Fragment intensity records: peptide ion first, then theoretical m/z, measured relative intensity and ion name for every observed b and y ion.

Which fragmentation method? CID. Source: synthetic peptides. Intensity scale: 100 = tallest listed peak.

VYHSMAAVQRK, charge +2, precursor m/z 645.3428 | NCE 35
263.1390 1 b2
301.1927 2 y5^2
303.2139 5 y2
345.1574 1 b6^2
380.6760 1 b7^2
400.1979 27 b3
402.2314 2 y7^2
431.2725 9 y3
445.7475 3 y8^2
487.2299 11 b4
494.2395 1 b9^2
514.2769 100 y9^2
530.3409 12 y4
572.2900 21 b10^2
595.8086 21 y10^2
601.3780 27 y5
618.2704 14 b5
672.4152 33 y6
689.3076 12 b6
760.3447 9 b7
803.4556 28 y7
859.4131 8 b8
890.4877 58 y8
987.4717 3 b9
1027.5465 10 y9
1143.5728 2 b10
1190.6099 1 y10

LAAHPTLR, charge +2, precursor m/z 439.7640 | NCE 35
175.1190 4 y1
185.1284 10 b2
197.1159 1 b4^2
243.6554 2 y4^2
256.1656 3 b3
288.2030 2 y2
296.1661 1 b6^2
312.1848 26 y5^2
347.7034 40 y6^2
383.2219 18 y7^2
389.2507 4 y3
393.2245 41 b4
486.3035 100 y4
490.2773 5 b5
591.3250 1 b6
623.3624 15 y5
694.3995 15 y6
704.4090 2 b7
765.4366 3 y7

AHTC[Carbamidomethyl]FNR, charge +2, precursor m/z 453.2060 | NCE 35
175.1190 8 y1
209.1033 49 b2
235.5945 1 b4^2
289.1619 6 y2
309.1287 1 b5^2
310.1510 10 b3
349.1580 1 y5^2
366.1501 1 b6^2
417.6874 24 y6^2
436.2303 73 y3
470.1816 2 b4
596.2609 25 y4
617.2501 2 b5
697.3086 100 y5
731.2930 5 b6
834.3676 1 y6

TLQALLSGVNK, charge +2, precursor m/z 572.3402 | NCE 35
215.1390 16 b2
261.1557 25 y2
309.1845 1 y6^2
343.1976 15 b3
360.2242 8 y3
365.7265 1 y7^2
401.2451 1 y8^2
414.2347 20 b4
417.2456 82 y4
465.2744 88 y9^2
504.2776 100 y5
521.8164 3 y10^2
527.3188 48 b5
617.3617 89 y6
640.4028 62 b6
727.4349 52 b7
730.4457 38 y7
784.4564 8 b8
801.4828 65 y8
883.5247 35 b9
929.5414 73 y9
997.5677 9 b10
1042.6255 1 y10

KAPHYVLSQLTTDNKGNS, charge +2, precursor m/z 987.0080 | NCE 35
297.1921 1 b3
405.2092 4 y4
434.2510 4 b4
475.2329 1 y9^2
519.2521 22 y5
539.2622 1 y10^2
569.3244 4 b10^2
597.3143 9 b5
619.8482 2 b11^2
634.2791 11 y6
639.3203 2 y12^2
670.3721 3 b12^2
696.3828 16 b6
727.8856 5 b13^2
735.3268 20 y7
809.4669 27 b7
836.3745 25 y8
838.9156 10 y15^2
848.9545 23 b15^2
877.4652 28 b16^2
887.4420 88 y16^2
896.4988 13 b8
922.9605 31 y17^2
934.4867 100 b17^2
949.4585 17 y9

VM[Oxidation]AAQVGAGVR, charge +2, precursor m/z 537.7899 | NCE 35
175.1190 3 y1
230.1373 11 y5^2
247.1111 18 b2
274.1874 2 y2
318.1482 19 b3
331.2088 11 y3
343.7008 1 y7^2
379.2194 1 y8^2
389.1853 12 b4
402.2459 5 y4
414.7379 1 y9^2
459.2674 45 y5
488.2556 22 y10^2
517.2439 12 b5
558.3358 26 y6
616.3123 17 b6
673.3338 3 b7
686.3944 34 y7
744.3709 5 b8
757.4315 26 y8
801.3923 2 b9
828.4686 100 y9
900.4608 6 b10
975.5040 1 y10

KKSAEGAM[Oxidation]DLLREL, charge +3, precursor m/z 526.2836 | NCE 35
208.1368 1 b4^2
209.1264 1 y3^2
257.1972 5 b2
261.1445 3 y2
265.6685 2 y4^2
272.6581 2 b5^2
301.1689 1 b6^2
322.2105 6 y5^2
336.6874 9 b7^2
344.2292 3 b3
379.7240 3 y6^2
410.2051 40 b8^2
415.2664 5 b4
417.2456 100 y3
453.2417 65 y7^2
467.7186 73 b9^2
488.7602 12 y8^2
517.2710 27 y9^2
530.3297 39 y4
544.3090 24 b5
580.8026 48 b11^2
581.7922 9 y10^2
601.3304 7 b6
617.3108 4 y11^2
643.4138 48 y5
658.8532 48 b12^2
660.8268 5 y12^2
672.3675 37 b7
723.3745 81 b13^2
724.8743 32 y13^2
758.4407 83 y6
819.4029 4 b8
905.4761 13 y7
934.4299 5 b9
976.5132 1 y8
1033.5347 2 y9
1047.5139 1 b10
1162.5773 1 y10

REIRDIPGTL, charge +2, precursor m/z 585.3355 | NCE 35
233.1496 4 y2
286.1510 11 b2
290.1711 1 y3
335.6852 61 b5^2
386.2216 1 y7^2
387.2238 42 y4
392.2272 16 b6^2
399.2350 8 b3
440.7536 5 b7^2
469.2643 11 b8^2
500.3079 100 y5
519.7881 20 b9^2
555.3362 11 b4
670.3631 54 b5
771.4359 2 y7
783.4471 8 b6
884.5200 13 y8
937.5214 1 b8
1013.5626 7 y9
1038.5691 1 b9

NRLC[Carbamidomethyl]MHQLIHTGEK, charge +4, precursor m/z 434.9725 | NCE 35
136.0793 2 b2^2
138.5813 1 y2^2
147.1128 12 y1
167.0921 1 y3^2
191.0993 1 y5^3
192.6213 1 b3^2
217.6159 5 y4^2
266.4887 3 y7^3
271.1513 5 b2
271.4600 5 b6^3
272.6367 4 b4^2
276.1554 4 y2
286.1454 12 y5^2
309.1749 2 y8^3
314.1462 6 b7^3
333.1768 12 y3
338.1569 3 b5^2
342.6874 6 y6^2
351.8409 3 b8^3
384.2354 10 b3
389.5356 7 b9^3
398.5414 13 y10^3
399.2294 9 y7^2
406.6863 17 b6^2
435.2219 1 b10^3
451.8849 2 y11^3
463.2587 7 y8^2
468.9044 10 b11^3
470.7156 23 b7^2
487.9116 8 b12^3
489.5796 2 y12^3
527.2577 53 b8^2
530.9258 100 b13^3
531.7881 35 y9^2
541.6133 5 y13^3
544.2661 29 b4
571.2834 14 y5
583.7997 26 b9^2
597.3084 5 y10^2
652.3292 9 b10^2
675.3065 8 b5
677.3237 2 y11^2
684.3675 5 y6
731.3637 1 b12^2
797.4516 2 y7
812.3654 2 b6
925.5101 1 y8
1053.5081 1 b8
1166.5922 1 b9

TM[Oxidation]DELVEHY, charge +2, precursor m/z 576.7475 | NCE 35
182.0812 1 y1
249.0903 21 b2
274.1292 1 y4^2
319.1401 15 y2
364.1173 10 b3
395.1925 2 y6^2
448.1827 24 y3
452.7060 1 y7^2
486.2106 33 b8^2
493.1599 13 b4
526.2237 11 y8^2
547.2511 42 y4
606.2440 9 b5
660.3351 27 y5
705.3124 10 b6
789.3777 16 y6
834.3550 6 b7
904.4047 100 y7
971.4139 3 b8
1051.4401 3 y8

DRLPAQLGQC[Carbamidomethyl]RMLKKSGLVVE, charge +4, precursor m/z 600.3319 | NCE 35
193.1133 1 b3^2
241.6397 14 b4^2
247.1288 32 y2
272.1353 7 b2
277.1583 11 b5^2
287.1798 1 y8^3
341.1876 31 b6^2
346.1973 1 y3
366.2185 1 y7^2
368.5546 2 y10^3
385.2194 33 b3
397.7296 28 b7^2
426.2403 10 b8^2
430.2660 2 y8^2
432.5594 3 b11^3
459.2813 1 y4
473.9319 1 y12^3
476.2396 2 b12^3
482.2722 3 b4
486.8080 8 y9^2
490.2696 3 b9^2
513.9343 4 b13^3
516.3028 3 y5
516.6180 3 y13^3
535.6252 8 y14^3
552.3283 22 y10^2
553.3093 62 b5
570.2849 11 b10^2
573.3199 16 y15^3
599.3309 1 b15^3
603.3348 1 y6
628.3416 6 b16^3
630.3788 5 y11^2
639.6851 3 y17^3
647.3488 7 b17^3
648.3355 12 b11^2
681.3679 81 b6
710.3942 14 y12^2
713.8557 65 b12^2
718.0662 12 b19^3
731.4298 10 y7
761.7645 12 y20^3
770.3978 24 b13^2
774.4235 15 y13^2
794.4519 38 b7
802.9342 100 y14^2
834.4453 18 b14^2
851.4734 18 b8
859.4762 64 y15^2
859.5247 64 y8
898.4927 4 b15^2
923.5055 7 y16^2
970.5195 1 b17^2
972.6088 1 y9
979.5320 1 b9
1007.5504 1 y18^2
1027.0615 3 b18^2
1064.0925 1 y19^2
1076.5957 1 b19^2
1103.6493 1 y10
1126.1299 1 b20^2
1139.5626 1 b10
1142.1431 1 y20^2
1259.7504 1 y11

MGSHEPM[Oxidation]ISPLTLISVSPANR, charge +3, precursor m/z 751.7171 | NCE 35
229.1295 2 y4^2
276.1013 3 b3
289.1619 1 y2
322.1797 5 y6^2
360.1990 2 y3
365.6957 1 y7^2
413.1602 3 b4
422.2378 1 y8^2
450.1911 1 b8^2
457.2518 69 y4
493.7072 4 b9^2
529.3036 2 y10^2
542.2028 7 b5
542.2335 7 b10^2
544.2838 61 y5
598.7756 5 b11^2
634.3721 19 y12^2
639.2555 7 b6
643.3522 41 y6
649.2994 13 b12^2
705.8414 62 b13^2
730.3842 58 y7
734.4301 32 y14^2
762.3835 23 b14^2
786.2909 7 b7
805.8995 52 b15^2
807.9478 5 y15^2
843.4683 26 y8
855.4337 26 b16^2
898.9497 100 b17^2
899.3750 100 b8
920.9955 4 y17^2
947.4761 2 b18^2
956.5524 5 y9
986.4070 13 b9
989.5250 4 y18^2
1040.0161 5 b20^2
1057.6000 5 y10
1061.5516 28 y20^2
1083.4598 1 b10
1170.6841 1 y11
1196.5438 3 b11
1267.7368 1 y12
1297.5916 3 b12
1354.7689 3 y13
1410.6755 1 b13
1467.8529 1 y14